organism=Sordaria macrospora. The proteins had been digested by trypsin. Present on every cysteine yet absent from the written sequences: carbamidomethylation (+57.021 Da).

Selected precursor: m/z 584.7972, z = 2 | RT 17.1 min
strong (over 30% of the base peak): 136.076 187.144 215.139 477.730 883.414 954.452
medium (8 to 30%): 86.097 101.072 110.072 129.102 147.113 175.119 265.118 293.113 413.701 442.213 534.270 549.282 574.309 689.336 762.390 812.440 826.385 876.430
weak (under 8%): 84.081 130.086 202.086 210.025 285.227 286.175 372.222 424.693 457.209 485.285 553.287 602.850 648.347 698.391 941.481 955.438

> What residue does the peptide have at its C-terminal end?
That is arginine (R).

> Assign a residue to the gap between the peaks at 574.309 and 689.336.
The gap is 115.027, which matches aspartate (D), residue mass 115.027.

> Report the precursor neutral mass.
Result 1167.580 Da; calc: (m/z − 1.00728) × 2.

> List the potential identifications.
TLAGHDNWVR
Match probability: 0.99

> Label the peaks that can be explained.
imm(L/I) 86.097, imm(H) 110.072, y1 175.119, a2 187.144, b2 215.139, b3 286.175, y6++ 413.701, y7++ 442.213, y8++ 477.730, y9++ 534.270, y4 574.309, y5 689.336, y7 883.414, y8 954.452
Further peaks fit a co-eluting peptide: YENNVM[Oxidation]NIR (2+), giving b2 293.113, y4 549.282, y5 648.347, y6 762.390, y7 876.430